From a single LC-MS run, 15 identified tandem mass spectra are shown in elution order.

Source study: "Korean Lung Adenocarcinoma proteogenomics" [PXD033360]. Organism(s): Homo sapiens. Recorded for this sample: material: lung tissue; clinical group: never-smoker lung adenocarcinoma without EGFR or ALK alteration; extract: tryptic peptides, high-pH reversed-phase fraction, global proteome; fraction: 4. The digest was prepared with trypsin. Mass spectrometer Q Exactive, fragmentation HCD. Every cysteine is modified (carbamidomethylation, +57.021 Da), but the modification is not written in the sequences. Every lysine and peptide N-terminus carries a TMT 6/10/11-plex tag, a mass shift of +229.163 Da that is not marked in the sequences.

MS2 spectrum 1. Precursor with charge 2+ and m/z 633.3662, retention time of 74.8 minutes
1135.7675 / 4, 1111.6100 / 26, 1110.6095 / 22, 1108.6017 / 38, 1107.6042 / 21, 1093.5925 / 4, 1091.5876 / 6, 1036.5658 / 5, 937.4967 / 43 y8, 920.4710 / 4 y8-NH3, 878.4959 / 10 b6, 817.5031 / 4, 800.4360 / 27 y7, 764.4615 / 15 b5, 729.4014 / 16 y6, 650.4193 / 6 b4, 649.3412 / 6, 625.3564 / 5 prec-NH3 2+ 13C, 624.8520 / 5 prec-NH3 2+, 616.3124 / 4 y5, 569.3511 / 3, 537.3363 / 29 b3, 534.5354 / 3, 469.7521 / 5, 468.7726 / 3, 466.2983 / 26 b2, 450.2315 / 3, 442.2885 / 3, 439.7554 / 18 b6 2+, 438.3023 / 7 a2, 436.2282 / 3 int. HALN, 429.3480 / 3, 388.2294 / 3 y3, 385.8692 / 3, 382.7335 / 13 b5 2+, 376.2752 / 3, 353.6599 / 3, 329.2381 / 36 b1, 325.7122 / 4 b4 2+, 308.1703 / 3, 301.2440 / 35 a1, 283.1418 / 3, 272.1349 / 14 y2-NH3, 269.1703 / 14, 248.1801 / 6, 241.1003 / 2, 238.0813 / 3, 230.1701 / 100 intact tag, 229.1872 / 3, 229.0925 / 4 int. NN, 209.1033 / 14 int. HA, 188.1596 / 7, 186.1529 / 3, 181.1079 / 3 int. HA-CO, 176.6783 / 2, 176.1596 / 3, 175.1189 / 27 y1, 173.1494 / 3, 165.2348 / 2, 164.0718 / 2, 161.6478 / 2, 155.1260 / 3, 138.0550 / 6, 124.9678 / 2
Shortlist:
#1 VHALNNVNR	0.99

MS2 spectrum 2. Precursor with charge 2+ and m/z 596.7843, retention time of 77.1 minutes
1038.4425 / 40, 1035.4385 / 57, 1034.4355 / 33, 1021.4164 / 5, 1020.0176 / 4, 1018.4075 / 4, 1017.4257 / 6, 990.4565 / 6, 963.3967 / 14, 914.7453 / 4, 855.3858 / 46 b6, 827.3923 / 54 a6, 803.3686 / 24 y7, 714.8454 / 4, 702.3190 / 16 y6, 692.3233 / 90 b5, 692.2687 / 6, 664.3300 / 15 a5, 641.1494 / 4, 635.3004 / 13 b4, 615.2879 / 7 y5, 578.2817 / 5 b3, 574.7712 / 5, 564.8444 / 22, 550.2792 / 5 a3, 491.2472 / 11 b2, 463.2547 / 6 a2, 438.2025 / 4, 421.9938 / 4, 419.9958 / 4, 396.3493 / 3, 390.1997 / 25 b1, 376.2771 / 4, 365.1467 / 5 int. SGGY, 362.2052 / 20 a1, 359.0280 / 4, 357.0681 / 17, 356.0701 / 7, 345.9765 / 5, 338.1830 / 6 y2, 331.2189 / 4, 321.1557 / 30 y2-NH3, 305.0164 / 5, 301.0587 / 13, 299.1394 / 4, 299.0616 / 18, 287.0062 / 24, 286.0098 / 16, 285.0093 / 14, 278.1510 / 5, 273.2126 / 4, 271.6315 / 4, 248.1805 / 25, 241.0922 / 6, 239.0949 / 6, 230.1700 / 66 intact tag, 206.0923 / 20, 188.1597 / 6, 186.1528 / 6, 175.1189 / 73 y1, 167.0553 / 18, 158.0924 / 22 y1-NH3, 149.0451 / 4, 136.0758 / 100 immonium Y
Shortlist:
#1 CTSGGYYR	0.99

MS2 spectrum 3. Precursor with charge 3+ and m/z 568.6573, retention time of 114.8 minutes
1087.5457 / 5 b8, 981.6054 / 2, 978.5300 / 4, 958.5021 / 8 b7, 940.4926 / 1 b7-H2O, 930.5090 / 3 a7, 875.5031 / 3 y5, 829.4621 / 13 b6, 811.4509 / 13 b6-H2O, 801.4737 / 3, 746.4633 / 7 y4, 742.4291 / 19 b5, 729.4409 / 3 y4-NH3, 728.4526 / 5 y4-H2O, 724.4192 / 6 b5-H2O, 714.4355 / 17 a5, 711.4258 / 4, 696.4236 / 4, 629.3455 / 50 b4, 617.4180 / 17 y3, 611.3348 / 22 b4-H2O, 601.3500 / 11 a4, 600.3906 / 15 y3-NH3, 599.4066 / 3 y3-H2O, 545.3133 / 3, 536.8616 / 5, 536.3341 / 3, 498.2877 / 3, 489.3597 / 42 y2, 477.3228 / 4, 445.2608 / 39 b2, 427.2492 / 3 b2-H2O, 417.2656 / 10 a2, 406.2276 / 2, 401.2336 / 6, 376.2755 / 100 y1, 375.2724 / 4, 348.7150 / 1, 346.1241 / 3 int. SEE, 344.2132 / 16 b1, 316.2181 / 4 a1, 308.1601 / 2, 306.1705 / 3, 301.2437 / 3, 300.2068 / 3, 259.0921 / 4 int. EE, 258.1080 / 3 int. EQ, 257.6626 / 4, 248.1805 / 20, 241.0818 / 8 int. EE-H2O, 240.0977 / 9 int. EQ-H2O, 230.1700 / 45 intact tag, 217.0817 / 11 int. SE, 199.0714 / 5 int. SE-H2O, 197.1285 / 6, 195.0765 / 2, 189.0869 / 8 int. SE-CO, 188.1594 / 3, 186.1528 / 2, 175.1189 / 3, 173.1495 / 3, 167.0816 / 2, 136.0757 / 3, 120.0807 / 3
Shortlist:
#1 NTPSISEEQIK	0.99

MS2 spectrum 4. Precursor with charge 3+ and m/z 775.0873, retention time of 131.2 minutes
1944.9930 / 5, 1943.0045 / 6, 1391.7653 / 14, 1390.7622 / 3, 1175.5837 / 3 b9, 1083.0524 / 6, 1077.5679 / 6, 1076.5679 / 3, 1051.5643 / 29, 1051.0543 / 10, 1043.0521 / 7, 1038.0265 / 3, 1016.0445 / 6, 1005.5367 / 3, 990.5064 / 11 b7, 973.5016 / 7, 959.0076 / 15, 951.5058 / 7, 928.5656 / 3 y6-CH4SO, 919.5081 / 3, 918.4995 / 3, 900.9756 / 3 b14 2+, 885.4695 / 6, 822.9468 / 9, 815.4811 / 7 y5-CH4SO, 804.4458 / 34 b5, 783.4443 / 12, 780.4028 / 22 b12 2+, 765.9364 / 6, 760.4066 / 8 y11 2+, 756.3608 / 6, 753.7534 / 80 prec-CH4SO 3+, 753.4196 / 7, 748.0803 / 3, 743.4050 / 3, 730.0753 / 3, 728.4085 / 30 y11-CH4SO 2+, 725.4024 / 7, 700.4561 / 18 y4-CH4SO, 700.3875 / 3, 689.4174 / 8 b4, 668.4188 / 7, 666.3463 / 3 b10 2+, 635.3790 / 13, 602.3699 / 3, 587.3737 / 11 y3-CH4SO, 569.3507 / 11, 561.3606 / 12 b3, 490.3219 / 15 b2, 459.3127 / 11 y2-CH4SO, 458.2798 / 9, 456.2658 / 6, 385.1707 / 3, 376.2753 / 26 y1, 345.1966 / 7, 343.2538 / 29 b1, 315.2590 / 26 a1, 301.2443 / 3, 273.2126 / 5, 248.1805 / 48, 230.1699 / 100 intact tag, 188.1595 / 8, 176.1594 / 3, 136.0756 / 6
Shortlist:
#1 IFAQDGEGQRIDIQM(ox)K	0.99

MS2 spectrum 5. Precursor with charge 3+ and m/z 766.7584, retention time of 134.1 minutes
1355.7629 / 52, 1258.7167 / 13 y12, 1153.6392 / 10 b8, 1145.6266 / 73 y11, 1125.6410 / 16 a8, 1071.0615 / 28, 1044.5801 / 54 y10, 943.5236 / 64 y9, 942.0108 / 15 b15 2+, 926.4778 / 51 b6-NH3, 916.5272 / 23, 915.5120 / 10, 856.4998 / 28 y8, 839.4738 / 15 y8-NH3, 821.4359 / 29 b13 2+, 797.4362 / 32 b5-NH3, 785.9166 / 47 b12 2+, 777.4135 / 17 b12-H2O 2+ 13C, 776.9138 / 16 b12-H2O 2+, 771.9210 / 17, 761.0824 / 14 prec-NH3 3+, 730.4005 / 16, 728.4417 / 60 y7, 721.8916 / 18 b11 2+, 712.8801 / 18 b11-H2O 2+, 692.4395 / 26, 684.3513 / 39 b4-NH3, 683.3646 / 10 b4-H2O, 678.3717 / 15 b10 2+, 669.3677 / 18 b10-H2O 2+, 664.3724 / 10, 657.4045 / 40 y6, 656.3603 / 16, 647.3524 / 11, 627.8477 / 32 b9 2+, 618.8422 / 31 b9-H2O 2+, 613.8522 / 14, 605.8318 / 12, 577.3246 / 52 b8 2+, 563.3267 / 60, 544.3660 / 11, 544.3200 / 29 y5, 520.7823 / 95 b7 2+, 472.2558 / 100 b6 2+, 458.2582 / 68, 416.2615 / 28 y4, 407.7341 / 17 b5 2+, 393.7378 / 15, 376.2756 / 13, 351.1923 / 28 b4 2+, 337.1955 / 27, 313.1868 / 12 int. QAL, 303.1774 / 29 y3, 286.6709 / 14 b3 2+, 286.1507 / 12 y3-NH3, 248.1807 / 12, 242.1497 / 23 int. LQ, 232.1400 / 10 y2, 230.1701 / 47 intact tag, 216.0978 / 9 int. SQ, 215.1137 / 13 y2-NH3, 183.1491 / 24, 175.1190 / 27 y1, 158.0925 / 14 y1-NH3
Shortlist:
#1 GERELEPITTSQALQIAGR	0.99

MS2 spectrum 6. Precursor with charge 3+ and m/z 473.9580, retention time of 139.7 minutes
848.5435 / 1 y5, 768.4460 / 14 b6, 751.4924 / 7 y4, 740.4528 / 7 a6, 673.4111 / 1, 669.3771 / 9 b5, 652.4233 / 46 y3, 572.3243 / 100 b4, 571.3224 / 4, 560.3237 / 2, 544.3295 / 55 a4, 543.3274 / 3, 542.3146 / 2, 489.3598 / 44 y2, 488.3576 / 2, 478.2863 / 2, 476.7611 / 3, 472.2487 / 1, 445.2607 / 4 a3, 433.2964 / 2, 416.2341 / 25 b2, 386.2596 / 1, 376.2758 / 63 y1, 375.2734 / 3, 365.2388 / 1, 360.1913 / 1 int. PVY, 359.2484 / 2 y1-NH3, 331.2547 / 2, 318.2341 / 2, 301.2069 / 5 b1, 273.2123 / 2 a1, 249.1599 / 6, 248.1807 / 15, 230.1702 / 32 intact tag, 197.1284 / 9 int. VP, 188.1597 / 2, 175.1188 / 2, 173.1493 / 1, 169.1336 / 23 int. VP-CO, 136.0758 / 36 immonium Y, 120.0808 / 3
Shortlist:
#1 ADGVPVYLK	0.99

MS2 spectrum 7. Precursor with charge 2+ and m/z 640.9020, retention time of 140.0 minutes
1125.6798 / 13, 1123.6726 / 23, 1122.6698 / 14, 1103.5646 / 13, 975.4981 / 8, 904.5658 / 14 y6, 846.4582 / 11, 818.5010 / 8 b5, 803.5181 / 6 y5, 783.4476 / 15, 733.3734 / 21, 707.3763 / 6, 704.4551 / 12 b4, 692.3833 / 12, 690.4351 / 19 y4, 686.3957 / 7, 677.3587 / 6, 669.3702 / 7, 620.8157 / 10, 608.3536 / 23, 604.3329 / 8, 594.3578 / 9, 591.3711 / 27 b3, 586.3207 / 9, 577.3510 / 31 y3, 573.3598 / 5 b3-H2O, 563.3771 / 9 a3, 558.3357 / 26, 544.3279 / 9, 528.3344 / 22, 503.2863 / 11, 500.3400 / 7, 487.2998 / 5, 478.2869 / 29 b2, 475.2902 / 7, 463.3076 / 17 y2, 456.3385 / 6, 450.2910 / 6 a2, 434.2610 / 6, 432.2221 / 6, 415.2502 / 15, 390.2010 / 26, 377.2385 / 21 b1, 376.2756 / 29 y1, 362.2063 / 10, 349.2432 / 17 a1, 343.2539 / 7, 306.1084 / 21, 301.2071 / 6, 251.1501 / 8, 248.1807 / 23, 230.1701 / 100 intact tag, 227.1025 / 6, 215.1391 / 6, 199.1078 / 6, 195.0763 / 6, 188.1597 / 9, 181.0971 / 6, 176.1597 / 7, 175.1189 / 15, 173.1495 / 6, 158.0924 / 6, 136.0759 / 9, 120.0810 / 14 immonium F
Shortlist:
#1 FTIINSK	0.99

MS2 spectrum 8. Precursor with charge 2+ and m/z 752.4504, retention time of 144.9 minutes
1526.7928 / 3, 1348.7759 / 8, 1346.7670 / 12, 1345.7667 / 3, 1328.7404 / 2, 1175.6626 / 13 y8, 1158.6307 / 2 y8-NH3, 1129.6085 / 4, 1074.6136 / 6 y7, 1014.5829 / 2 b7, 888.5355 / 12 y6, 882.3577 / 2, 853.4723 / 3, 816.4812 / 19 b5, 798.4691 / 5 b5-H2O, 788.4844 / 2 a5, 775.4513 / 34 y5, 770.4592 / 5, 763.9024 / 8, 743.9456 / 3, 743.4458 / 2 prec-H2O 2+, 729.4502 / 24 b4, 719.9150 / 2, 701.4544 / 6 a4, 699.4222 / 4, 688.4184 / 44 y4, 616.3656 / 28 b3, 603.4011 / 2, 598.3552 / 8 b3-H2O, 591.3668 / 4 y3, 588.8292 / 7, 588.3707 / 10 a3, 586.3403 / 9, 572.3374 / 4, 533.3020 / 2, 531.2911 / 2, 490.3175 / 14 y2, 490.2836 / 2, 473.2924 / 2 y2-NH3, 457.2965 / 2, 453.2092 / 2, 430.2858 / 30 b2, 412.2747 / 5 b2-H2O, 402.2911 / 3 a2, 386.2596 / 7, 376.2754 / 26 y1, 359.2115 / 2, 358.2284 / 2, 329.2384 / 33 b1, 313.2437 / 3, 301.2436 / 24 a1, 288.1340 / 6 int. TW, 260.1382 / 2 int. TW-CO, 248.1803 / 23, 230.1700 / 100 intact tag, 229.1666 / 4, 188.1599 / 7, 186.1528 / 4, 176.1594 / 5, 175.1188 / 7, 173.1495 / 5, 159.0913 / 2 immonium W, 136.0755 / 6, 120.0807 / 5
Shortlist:
#1 VTWLSPTNK	0.99

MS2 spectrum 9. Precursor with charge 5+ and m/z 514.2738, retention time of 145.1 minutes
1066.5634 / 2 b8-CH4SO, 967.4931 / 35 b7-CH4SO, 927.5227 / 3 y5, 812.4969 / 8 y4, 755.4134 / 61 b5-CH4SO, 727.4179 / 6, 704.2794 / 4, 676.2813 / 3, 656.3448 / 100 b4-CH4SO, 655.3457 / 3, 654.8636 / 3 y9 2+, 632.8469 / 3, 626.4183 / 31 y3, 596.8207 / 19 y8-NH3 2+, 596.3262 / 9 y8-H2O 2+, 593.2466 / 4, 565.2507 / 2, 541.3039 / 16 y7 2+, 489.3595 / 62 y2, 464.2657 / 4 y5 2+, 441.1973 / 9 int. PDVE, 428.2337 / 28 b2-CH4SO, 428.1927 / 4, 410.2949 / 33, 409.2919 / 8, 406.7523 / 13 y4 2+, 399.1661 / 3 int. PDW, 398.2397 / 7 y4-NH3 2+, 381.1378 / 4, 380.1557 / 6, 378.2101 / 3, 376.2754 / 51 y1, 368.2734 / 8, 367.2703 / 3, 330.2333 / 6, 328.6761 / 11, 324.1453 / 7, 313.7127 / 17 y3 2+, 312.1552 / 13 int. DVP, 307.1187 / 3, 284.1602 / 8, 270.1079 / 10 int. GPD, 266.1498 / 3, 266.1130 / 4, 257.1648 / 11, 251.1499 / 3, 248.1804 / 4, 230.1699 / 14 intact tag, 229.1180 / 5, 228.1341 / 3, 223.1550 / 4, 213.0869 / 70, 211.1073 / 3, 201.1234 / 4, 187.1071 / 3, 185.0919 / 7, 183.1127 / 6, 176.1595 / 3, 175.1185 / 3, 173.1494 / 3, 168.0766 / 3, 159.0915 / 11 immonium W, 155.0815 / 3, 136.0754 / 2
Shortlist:
#1 M(ox)DIDVPDVEVQGPDWHLK	0.90

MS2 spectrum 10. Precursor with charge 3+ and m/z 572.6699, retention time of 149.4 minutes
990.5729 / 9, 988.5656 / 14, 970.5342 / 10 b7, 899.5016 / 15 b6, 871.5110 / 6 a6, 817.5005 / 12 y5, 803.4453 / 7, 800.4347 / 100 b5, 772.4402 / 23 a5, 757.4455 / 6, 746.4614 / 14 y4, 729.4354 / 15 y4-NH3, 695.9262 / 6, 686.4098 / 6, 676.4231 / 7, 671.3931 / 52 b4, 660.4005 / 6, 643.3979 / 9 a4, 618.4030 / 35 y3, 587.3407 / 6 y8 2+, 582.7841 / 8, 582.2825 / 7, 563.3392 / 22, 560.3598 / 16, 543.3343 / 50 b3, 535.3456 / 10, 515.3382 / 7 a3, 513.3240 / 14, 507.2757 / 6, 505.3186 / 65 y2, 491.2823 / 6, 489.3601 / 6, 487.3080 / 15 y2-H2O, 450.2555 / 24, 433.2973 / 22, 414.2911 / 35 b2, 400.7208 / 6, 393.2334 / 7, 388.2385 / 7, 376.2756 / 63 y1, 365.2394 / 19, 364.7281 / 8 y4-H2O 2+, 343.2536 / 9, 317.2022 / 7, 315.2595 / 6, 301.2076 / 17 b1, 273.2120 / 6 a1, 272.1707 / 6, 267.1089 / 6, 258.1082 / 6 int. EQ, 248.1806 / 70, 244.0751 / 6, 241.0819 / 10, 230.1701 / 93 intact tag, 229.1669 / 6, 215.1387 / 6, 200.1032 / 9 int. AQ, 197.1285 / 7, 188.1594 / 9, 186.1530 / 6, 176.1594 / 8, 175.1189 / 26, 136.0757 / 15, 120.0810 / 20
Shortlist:
#1 ALEQEVAQLEK	0.99

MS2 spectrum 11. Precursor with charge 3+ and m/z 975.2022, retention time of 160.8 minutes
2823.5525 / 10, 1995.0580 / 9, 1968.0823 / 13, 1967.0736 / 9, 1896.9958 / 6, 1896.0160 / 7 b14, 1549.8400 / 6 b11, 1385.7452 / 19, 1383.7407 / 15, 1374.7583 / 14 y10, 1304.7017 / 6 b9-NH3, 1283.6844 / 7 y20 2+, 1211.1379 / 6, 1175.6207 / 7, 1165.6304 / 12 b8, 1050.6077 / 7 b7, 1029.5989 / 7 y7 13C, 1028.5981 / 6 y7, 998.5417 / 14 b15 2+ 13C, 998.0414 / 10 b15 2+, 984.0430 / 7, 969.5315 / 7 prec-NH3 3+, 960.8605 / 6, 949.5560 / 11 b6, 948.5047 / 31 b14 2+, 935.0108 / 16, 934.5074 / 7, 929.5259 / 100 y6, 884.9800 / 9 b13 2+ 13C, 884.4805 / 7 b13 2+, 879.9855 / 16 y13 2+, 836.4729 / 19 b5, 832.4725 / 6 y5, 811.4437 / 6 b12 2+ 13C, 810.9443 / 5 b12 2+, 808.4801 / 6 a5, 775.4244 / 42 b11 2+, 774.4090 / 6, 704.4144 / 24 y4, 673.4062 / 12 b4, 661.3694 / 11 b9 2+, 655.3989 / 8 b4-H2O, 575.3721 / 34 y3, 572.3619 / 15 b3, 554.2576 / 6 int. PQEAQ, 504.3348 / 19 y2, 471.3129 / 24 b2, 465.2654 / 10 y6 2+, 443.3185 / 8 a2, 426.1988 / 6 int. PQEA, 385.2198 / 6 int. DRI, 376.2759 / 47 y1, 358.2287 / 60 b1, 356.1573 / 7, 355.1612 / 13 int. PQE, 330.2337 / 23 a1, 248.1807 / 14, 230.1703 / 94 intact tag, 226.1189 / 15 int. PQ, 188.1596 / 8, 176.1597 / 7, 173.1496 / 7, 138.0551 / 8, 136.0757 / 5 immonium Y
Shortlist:
#1 QLTTYLTDRIDAFQVPQEAQK	0.99

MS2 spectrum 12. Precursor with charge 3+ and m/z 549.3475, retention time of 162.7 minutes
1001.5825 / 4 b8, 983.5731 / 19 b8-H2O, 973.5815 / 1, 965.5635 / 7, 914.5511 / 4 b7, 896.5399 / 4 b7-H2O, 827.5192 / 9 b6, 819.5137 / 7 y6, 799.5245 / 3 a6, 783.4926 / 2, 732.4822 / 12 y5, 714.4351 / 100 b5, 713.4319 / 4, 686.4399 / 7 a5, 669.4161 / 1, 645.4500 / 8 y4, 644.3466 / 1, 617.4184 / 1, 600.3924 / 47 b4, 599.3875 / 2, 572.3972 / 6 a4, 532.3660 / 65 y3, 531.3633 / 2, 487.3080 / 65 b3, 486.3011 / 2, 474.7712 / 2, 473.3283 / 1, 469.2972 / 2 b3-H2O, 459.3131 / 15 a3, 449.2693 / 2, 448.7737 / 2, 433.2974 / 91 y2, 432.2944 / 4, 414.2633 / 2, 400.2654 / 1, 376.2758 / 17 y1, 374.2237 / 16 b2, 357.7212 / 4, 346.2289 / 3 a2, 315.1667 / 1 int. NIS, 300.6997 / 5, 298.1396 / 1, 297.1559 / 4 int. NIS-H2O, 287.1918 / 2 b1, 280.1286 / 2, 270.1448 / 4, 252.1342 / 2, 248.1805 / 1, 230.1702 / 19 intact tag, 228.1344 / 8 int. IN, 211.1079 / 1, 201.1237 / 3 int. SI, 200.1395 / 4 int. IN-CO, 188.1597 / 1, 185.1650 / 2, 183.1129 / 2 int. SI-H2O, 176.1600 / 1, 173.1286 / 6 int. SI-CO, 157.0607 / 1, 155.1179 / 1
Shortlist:
#1 GSIINISSIVGK	0.99

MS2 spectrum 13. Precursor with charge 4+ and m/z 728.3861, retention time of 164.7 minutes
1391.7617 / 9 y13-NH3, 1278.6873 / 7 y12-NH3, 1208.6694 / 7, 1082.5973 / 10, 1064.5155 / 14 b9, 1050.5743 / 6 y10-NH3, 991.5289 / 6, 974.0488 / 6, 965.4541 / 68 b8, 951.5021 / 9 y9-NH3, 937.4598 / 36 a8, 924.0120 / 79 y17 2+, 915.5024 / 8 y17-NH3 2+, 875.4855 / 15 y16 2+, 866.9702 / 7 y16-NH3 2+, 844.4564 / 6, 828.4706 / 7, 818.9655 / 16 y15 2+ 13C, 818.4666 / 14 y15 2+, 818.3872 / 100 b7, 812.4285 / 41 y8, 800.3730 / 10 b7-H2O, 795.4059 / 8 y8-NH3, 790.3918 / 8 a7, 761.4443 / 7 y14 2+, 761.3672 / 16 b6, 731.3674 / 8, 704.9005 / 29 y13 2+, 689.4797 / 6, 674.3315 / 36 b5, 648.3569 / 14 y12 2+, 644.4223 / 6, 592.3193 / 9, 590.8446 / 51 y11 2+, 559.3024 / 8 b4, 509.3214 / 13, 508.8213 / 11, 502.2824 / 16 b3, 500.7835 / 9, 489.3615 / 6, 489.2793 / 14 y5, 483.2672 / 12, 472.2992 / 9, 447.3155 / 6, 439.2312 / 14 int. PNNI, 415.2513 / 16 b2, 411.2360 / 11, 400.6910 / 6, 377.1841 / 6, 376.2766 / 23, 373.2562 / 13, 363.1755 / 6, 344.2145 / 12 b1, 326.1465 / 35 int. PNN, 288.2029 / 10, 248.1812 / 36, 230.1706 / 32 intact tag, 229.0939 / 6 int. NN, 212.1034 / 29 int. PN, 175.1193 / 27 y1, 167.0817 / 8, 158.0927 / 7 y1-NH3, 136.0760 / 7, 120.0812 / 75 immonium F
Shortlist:
#1 NASGDSGFVPNNILDIVRPPESGLGR	0.99

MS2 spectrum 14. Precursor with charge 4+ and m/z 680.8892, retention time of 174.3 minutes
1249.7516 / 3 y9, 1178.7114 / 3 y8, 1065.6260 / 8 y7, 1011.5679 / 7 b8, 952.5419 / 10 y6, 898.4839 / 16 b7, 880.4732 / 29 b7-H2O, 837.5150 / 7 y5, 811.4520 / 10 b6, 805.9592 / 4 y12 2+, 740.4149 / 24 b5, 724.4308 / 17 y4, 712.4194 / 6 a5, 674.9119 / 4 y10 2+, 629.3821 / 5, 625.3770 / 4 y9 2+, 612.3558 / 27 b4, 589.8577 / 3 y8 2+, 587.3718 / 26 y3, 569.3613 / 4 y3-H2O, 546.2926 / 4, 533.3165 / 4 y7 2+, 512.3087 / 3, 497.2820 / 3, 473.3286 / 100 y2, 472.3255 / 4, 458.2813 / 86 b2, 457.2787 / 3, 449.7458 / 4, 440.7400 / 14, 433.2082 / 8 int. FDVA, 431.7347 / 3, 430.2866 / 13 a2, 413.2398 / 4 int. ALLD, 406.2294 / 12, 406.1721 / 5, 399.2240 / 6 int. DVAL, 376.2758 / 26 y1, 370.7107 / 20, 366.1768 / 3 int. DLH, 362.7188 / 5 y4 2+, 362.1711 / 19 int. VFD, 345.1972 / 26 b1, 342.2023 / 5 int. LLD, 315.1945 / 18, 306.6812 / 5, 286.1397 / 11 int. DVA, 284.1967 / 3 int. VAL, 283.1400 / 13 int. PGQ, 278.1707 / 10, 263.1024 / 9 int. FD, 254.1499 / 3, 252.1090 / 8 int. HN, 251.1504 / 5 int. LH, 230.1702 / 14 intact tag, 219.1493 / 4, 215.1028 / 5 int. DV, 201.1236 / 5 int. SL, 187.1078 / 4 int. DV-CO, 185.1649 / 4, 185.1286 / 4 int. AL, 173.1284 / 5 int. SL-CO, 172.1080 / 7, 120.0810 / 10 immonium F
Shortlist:
#1 DIPGQASLVFDVALLDLHNPK	0.99

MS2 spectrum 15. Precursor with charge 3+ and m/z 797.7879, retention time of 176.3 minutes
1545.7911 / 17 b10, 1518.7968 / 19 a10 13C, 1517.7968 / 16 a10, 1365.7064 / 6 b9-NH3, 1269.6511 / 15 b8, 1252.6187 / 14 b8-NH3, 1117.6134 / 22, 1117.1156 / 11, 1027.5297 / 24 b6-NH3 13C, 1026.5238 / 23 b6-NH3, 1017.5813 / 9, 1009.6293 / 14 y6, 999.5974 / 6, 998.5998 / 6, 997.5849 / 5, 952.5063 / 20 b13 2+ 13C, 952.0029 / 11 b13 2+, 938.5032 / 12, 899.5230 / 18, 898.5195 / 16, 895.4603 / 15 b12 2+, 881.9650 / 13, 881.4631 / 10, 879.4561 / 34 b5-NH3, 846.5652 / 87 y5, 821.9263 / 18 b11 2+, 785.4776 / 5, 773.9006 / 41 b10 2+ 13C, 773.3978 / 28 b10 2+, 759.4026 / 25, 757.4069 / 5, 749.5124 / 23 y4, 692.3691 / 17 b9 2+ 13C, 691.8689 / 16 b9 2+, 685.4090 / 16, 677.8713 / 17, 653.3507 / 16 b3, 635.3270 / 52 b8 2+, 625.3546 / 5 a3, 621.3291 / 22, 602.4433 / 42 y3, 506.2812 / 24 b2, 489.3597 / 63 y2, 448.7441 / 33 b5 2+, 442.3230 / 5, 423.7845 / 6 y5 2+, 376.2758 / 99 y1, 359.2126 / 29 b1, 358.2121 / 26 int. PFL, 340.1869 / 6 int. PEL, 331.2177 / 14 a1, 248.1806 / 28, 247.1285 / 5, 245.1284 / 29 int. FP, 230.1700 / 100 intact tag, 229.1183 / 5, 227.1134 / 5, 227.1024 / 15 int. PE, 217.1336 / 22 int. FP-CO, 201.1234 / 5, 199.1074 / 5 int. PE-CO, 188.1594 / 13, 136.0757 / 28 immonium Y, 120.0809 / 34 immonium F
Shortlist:
#1 EFFSRFPELYPFLLK	0.99